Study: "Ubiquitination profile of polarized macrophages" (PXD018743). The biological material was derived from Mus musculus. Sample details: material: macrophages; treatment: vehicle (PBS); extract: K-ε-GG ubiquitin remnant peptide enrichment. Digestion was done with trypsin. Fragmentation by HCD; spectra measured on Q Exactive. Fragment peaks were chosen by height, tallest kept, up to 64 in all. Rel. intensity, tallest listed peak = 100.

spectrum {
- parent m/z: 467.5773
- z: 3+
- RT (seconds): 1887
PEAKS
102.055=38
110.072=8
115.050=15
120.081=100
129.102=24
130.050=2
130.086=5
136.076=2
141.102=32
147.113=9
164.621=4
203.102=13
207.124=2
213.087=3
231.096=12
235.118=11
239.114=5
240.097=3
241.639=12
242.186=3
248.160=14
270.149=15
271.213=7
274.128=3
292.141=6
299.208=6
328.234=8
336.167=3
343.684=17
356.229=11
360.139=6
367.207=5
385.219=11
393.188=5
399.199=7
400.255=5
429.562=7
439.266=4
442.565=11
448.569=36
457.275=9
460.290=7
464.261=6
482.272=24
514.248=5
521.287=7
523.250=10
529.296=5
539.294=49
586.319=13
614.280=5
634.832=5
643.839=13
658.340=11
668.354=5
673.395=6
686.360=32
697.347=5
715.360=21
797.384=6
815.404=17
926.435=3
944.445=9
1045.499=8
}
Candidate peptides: {"K[+114.0429]LTEEFGPHTK": "high"}
Molecular formula: C62H97N17O20
Theoretical neutral mass: 1399.7096 Da
Intensity explained: 75%
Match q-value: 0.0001
Organism: Mus musculus
Order not fixed by the main ion series: K1-L2
Fragment ions:
147.113 → y1
248.160 → y2
385.219 → y3
482.272 → y4
241.639 → y4^2+
539.294 → y5
270.149 → y5^2+
686.360 → y6
343.684 → y6^2+
815.404 → y7
944.445 → y8
1045.499 → y9
523.250 → y9^2+
356.229 → b2
457.275 → b3
586.319 → b4
715.360 → b5
129.102 → y1-H2O
130.086 → y1-NH3
367.207 → y3-H2O
464.261 → y4-H2O
521.287 → y5-H2O
668.354 → y6-H2O
399.199 → y7-H2O^2+
926.435 → y8-H2O
514.248 → y9-H2O^2+
439.266 → b3-H2O
697.347 → b5-H2O
328.234 → a2
203.102 → internal TE-CO
207.124 → internal PH-CO
213.087 → internal TE-H2O
231.096 → internal TE
235.118 → internal PH
239.114 → internal HT
292.141 → internal GPH
336.167 → internal PHT
360.139 → internal TEE
393.188 → internal GPHT
102.055 → immonium E
110.072 → immonium H
120.081 → immonium F